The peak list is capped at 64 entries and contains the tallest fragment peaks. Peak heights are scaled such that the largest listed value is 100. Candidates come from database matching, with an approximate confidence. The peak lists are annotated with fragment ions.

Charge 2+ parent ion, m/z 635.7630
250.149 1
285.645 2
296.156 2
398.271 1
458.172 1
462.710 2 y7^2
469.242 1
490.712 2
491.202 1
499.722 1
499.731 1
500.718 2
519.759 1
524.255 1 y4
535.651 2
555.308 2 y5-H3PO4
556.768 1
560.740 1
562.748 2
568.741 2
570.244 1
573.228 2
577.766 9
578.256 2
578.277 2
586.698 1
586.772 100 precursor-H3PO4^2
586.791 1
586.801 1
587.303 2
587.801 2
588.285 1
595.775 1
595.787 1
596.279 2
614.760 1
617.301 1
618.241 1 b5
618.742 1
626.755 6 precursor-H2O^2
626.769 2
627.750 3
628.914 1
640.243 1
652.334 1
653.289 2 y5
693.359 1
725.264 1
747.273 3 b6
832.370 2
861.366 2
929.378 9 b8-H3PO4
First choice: C[Carbamidomethyl]GERDELS[Phospho]PK, 0.90
Modified residues: carbamidomethylation on C1 and phosphorylation on S8
Molecular formula: C47H80N15O22PS
Theoretical neutral mass: 1269.5061 Da
Precursor mass error: +4.2 ppm
Intensity explained: 64%
Species: Homo sapiens
Neutral mass: 1269.511 Da
Order taken from the database: C1-E3, R4-D5, L7-K10

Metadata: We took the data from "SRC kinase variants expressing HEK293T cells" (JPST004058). Sample organism: Homo sapiens. Experimental condition: strain: HEK293T; material: cell lysate; extract: TiO2 phosphopeptide enrichment. Proteolysis was carried out with trypsin.